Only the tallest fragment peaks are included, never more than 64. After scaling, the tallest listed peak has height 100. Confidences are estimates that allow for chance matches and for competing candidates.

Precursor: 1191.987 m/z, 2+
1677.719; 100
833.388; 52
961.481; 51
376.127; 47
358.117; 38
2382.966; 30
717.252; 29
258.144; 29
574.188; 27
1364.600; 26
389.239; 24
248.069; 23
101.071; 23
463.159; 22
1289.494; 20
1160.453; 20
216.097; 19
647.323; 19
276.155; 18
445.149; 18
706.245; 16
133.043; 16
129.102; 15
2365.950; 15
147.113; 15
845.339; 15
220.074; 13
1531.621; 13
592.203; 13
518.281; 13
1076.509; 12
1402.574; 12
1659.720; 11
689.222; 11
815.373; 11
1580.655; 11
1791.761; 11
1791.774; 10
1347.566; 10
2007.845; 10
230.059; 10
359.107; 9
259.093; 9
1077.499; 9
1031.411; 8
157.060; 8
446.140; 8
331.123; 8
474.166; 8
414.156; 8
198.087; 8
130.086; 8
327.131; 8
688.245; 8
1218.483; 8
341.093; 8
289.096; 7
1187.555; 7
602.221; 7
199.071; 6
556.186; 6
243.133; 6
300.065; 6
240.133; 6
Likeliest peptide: C(+57.02)SQSENPSEC(+57.02)QDKGEEELEK
Chance of being right: 0.99
Mods: carbamidomethylation on C1 and carbamidomethylation on C10; Molecular formula: C92H147N27O43S2; Theoretical neutral mass: 2381.9587 Da; Matched intensity: 79%; Order not fixed by the main ion series: C1-S2, P7-E9, C10-Q11, G14-E15
Peaks accounted for: imm. Q 101.071 | y1-H2O+ 129.102 | y1-NH3+ 130.086 | a1+ 133.043 | y1+ 147.113 | int. SQ-H2O 198.087 | int. SQ 216.097 | a2+ 220.074 | b2-H2O+ 230.059 | int. EL 243.133 | b2+ 248.069 | y2-H2O+ 258.144 | int. EE 259.093 | y2+ 276.155 | int. C(+57.02)Q 289.096 | int. SEN 331.123 | b3-H2O+ 358.117 | b3+ 376.127 | y3+ 389.239 | b4-H2O+ 445.149 | b4+ 463.159 | int. PSEC(+57.02) 474.166 | y4+ 518.281 | b5-H2O+ 574.188 | b5+ 592.203 | int. PSEC(+57.02)Q 602.221 | y5+ 647.323 | b6-NH3+ 689.222 | b6+ 706.245 | int. PSEC(+57.02)QD 717.252 | y7-H2O+ 815.373 | y7+ 833.388 | y8+ 961.481 | y9+ 1076.509 | y11-NH3+ 1347.566 | y11+ 1364.600 | y14-H2O+ 1659.720 | y14+ 1677.719 | y15+ 1791.774 | y17+ 2007.845 | precursor+ 2382.966

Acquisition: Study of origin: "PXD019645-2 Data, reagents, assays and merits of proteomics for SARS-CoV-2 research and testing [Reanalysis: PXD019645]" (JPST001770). The study provides deep-scale proteomes of cell lines used in SARS-CoV-2 research (Calu-3, Caco-2, ACE2-transfected A549 and Vero E6) and follows proteome changes in Vero E6 cells on viral infection. It also builds spectral libraries for DIA and PRM assays of SARS-CoV-2 proteins. The protease used was trypsin. Spectra were acquired on Orbitrap Fusion Lumos.